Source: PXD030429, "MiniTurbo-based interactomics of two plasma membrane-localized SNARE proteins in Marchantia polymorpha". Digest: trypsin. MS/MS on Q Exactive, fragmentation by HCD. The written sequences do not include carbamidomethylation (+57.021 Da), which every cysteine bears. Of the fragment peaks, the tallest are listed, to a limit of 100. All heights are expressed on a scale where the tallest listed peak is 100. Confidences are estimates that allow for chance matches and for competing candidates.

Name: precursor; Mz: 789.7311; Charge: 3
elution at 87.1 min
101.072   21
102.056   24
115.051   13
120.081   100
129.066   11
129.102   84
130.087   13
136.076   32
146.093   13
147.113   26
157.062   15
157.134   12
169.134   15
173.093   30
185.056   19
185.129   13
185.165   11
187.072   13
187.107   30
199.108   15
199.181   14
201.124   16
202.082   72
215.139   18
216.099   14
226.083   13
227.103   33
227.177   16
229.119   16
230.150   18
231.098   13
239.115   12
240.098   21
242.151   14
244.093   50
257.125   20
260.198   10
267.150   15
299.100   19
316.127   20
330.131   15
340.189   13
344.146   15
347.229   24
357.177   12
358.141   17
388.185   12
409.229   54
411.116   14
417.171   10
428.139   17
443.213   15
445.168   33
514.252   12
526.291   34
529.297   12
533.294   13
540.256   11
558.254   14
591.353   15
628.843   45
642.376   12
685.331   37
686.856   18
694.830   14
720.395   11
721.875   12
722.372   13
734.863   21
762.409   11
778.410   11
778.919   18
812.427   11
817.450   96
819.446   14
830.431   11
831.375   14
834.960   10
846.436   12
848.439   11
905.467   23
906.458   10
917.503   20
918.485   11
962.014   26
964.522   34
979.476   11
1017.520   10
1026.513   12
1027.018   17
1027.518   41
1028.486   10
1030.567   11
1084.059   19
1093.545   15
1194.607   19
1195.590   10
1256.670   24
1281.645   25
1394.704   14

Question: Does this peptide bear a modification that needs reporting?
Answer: Nope.

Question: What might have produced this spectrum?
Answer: SNNELDATKLSTEFPEMLSIK (0.99)

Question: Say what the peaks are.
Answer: y1 147.113, y2 260.198, y3 347.229, y5 591.353, y6 720.395, y7 817.450, y7^2+ 409.229, y8 964.522, y9 1093.545, y10 1194.607, y11 1281.645, y12 1394.704, y14^2+ 812.427, y16^2+ 905.467, y17^2+ 962.014, b2 202.082, b3 316.127, b4 445.168, b5 558.254, y1-H2O 129.102, y1-NH3 130.087, y18-H2O^2+ 1017.520, b2-NH3 185.056, b3-NH3 299.100, b4-NH3 428.139, a4 417.171, int NEL 357.177, int PEM 358.141, immonium E 102.056, immonium F 120.081

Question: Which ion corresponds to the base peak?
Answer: The peak at m/z 120.081 comes from immonium F, that is, the immonium ion of phenylalanine.

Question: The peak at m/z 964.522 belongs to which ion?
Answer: It is y8 at m/z 964.522: the last 8 residues (FPEMLSIK), charge 1+.